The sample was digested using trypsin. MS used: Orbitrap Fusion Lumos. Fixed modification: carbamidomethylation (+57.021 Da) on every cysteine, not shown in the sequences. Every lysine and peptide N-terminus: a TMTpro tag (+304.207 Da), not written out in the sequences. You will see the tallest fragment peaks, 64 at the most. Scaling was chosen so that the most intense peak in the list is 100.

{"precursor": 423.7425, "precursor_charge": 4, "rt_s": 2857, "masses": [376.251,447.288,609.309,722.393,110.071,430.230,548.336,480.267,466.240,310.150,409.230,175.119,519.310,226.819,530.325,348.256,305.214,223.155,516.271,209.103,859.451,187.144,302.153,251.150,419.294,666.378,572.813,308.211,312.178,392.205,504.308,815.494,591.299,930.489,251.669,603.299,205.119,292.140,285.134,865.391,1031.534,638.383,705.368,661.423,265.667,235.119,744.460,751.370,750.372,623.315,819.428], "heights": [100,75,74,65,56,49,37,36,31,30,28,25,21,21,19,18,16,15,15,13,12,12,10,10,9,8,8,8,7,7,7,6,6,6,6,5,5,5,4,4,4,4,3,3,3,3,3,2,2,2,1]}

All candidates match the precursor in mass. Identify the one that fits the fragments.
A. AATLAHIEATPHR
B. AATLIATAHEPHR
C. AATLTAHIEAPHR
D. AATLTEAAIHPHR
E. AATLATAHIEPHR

The answer is C, AATLTAHIEAPHR. Compare the matched b and y ions: 11 for A, 11 for B, 17 for C, 12 for D and 13 for E.

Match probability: 99%
What each peak is:
imm. H	110.071
y(1)	175.119
y(3)^2	205.119
int(AH)	209.103
int(HI-CO)	223.155
int(PH)	235.119
int(HI)	251.150
int(TAH-H2O)	292.140
intact tag	305.214
int(TAH)	310.150
y(2)	312.178
a(1)	348.256
b(1)	376.251
y(3)-NH3	392.205
y(3)	409.230
a(2)	419.294
y(7)^2	430.230
b(2)	447.288
y(4)	480.267
y(9)^2	516.271
b(3)-H2O	530.325
b(3)	548.336
y(10)^2	572.813
y(5)-H2O	591.299
y(5)	609.309
b(4)	661.423
y(6)-NH3	705.368
y(6)	722.393
b(5)-H2O	744.460
b(6)-H2O	815.494
y(7)	859.451
y(8)	930.489
y(9)	1031.534